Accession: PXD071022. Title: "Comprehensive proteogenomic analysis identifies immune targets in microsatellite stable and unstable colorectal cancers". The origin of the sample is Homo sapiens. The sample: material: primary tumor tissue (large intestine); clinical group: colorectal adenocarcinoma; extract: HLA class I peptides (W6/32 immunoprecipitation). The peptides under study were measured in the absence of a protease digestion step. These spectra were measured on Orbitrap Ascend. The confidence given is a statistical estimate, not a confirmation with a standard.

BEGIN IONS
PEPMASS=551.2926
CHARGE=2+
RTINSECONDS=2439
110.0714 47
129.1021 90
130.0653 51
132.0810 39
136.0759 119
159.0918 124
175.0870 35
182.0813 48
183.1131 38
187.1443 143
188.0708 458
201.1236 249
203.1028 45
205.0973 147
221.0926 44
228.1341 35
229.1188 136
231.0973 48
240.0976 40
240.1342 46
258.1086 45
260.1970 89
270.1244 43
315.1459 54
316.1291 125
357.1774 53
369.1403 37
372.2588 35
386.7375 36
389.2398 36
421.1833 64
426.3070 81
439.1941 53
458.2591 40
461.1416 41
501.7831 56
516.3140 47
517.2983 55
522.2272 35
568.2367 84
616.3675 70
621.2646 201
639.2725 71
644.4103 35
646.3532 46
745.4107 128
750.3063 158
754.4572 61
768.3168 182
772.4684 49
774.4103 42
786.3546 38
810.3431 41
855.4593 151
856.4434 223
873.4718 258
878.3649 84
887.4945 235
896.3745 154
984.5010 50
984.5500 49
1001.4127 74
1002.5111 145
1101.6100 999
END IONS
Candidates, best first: {"VEQEVQEKL": "almost certain, 99%"}
Modified residues: none | Elemental formula: C47H80N12O18 | Monoisotopic mass: 1100.5714 Da | Precursor error: -0.6 ppm | Backbone bonds with an ion: 7 of 8 | Protein match: Centrosome-associated protein CEP250 (CEP250, Q9BV73) | Location: 1029-1037 | Precursor neutral mass: 1100.571 Da | Order not shown by the fragments: K8-L9
Matched peaks: 201.1236 (a2) | 229.1188 (b2) | 260.1970 (y2) | 357.1774 (b3) | 389.2398 (y3) | 517.2983 (y4) | 616.3675 (y5) | 745.4107 (y6) | 855.4593 (y7-H2O) | 856.4434 (y7-NH3) | 873.4718 (y7) | 984.5010 (y8-H2O) | 1002.5111 (y8)